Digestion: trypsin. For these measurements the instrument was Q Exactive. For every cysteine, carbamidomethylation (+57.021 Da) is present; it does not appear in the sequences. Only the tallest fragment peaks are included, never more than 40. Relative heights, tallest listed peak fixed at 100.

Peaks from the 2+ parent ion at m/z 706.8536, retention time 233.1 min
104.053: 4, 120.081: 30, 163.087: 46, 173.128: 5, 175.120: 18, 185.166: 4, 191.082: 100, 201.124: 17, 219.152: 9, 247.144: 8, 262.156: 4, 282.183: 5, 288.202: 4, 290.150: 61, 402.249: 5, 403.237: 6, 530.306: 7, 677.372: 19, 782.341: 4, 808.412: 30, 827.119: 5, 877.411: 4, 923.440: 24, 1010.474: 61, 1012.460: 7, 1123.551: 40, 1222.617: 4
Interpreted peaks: 104.053 (immonium M), 120.081 (immonium F), 163.087 (a1), 173.128 (int(LS-CO)), 175.120 (y1), 191.082 (b1), 201.124 (int(LS)), 262.156 (a2), 288.202 (y2), 290.150 (b2), 402.249 (y3), 403.237 (b3), 530.306 (y4), 677.372 (y5), 808.412 (y6), 923.440 (y7), 1010.474 (y8), 1123.551 (y9), 1222.617 (y10)
Best hit: [Carbamyl]-FVLSDMFQNLR
Match probability: 0.85
Other candidates: other - 0.15
Calculated mass: 1411.6918 Da | Error: +0.6 ppm | Share of listed intensity explained: 91% | Backbone bonds with an ion: 10 of 10 | Neutral mass: 1411.693 Da